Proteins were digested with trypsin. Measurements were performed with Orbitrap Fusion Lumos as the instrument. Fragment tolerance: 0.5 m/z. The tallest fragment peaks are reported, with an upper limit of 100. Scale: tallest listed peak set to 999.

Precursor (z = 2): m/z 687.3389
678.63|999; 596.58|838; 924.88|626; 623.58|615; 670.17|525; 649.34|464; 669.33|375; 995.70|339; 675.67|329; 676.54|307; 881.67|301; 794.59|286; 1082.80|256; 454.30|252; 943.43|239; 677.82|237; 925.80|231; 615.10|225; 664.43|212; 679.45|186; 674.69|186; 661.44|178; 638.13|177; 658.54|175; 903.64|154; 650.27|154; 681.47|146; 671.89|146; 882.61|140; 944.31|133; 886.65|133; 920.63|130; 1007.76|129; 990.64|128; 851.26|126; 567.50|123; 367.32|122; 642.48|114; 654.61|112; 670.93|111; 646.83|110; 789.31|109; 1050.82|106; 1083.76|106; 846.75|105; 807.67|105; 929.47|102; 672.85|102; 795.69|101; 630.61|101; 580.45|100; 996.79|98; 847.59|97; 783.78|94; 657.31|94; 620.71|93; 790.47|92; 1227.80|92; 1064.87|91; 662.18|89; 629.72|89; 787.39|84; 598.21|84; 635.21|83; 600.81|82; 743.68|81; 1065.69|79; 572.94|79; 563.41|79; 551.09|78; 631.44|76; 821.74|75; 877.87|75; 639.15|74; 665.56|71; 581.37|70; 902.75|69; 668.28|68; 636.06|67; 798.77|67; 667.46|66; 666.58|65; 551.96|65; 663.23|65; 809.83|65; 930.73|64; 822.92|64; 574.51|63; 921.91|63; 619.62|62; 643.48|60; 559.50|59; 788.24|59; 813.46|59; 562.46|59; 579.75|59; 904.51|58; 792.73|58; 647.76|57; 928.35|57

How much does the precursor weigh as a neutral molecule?
Neutral mass: 1372.663 Da; formula: (m/z − 1.00728) × 2.

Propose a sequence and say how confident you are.
GAYSNSLNLSGYK (prob. 99%)

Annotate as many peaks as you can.
y3: 367.32
y4: 454.30
b6-H2O: 562.46
b6-NH3: 563.41
y5: 567.50
b6: 580.45
y11 2+: 623.58
prec-H2O 2+: 678.63
y6: 681.47
y7: 794.59
y7 isotope: 795.69
y8: 881.67
y8 isotope: 882.61
b9: 920.63
b10-NH3: 990.64
y9: 995.70
y9 isotope: 996.79
b10: 1007.76
y10: 1082.80
y10 isotope: 1083.76
b12 or y11-H2O: 1227.80

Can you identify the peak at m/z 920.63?
The signal at m/z 920.63 corresponds to b9, namely the first 9 residues (GAYSNSLNL), charge 1+.

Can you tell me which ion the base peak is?
Peak m/z 678.63 -> prec-H2O 2+: the whole peptide after loss of water.

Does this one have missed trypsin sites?
There are none.